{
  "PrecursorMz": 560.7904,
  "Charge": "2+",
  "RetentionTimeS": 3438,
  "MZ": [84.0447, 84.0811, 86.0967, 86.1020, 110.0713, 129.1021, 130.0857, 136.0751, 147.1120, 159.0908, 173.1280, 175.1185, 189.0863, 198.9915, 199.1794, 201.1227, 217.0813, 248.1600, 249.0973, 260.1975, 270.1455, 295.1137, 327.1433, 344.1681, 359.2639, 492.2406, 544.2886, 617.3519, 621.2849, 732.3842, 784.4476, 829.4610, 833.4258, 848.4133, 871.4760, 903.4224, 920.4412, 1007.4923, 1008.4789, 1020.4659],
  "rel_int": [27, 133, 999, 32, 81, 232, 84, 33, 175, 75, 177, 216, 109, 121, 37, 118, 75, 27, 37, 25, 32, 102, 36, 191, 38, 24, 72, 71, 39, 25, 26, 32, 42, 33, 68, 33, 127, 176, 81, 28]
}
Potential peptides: {"ISSTDEEVLK": "99%"}
Modifications: none
Chemical formula: C47H81N11O20
Calculated mass: 1119.5659 Da
Mass error: +0.3 ppm
Intensity explained: 66%
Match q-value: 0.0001
Protein match: Peroxisomal membrane protein PEX30 (PEX30, Q06169)
Protein's organism: Saccharomyces cerevisiae
Neutral mass: 1119.566 Da
Residues whose order the peaks leave open: none
Peak labels: Imm-E-H2O 84.04, Imm-K-NH3 84.08, Imm-L/I 86.10, y1-H2O 129.10, y1-NH3 130.09, y1 147.11, a2 173.13, internal ST 189.09, b2 201.12, internal TD 217.08, y2 260.20, b3-H2O 270.15, y3 359.26, y5 617.35, y6 732.38, y7 833.43, y8-NH3 903.42, y8 920.44, y9 1007.49

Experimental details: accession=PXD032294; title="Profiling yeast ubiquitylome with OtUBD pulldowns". Organism(s): Saccharomyces cerevisiae. Sample details: material: whole cell lysate, affinity pulldown eluate; medium: YPD; time: mid-exponential phase. The protease used was trypsin. The measurements were made on Q Exactive.